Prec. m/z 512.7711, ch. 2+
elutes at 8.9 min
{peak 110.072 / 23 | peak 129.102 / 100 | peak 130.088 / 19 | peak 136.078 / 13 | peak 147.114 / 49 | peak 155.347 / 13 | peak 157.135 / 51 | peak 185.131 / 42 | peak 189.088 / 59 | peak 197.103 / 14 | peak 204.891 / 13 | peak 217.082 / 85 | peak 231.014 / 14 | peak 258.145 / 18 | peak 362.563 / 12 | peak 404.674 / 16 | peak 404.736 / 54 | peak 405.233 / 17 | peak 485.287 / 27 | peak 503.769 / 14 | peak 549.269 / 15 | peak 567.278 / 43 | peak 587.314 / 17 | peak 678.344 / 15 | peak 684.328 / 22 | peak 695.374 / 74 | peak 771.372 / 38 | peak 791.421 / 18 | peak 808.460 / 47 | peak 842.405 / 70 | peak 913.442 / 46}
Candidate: SEIKEYQK
Estimated confidence: 0.99
Modified residues: none | Elemental formula: C45H73N11O16 | Monoisotopic mass: 1023.5237 Da | Explained intensity: 60% | Bond coverage: 5 of 7 | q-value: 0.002 | Source protein: Uncharacterized protein (SAMN02745219_03102, A0A1M6LBD4) | Observed mass: 1023.528 Da
Marked peaks: y1-H2O 129.102, y1-NH3 130.088, imm Y 136.078, y1 147.114, a2 189.088, b2 217.082, y2-NH3 258.145, y6(2+) 404.736, precursor-H2O(2+) 503.769, y4-H2O 549.269, y4 567.278, b5 587.314, y5-NH3 678.344, y5 695.374, y6-NH3 791.421, y6 808.460

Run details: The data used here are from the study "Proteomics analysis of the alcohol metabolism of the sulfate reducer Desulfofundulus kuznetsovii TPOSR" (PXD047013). Sample from Desulfofundulus sp. TPOSR. Sample conditions: strain: TPOSR (DSM 110707); genome: GCF_011393055.1; material: cells; treatment: lactate (20 mM) as electron donor; time: mid-exponential phase. Proteins were cut into peptides with trypsin. Fragmentation was carried out by HCD, with Orbitrap Exploris 480 as the instrument.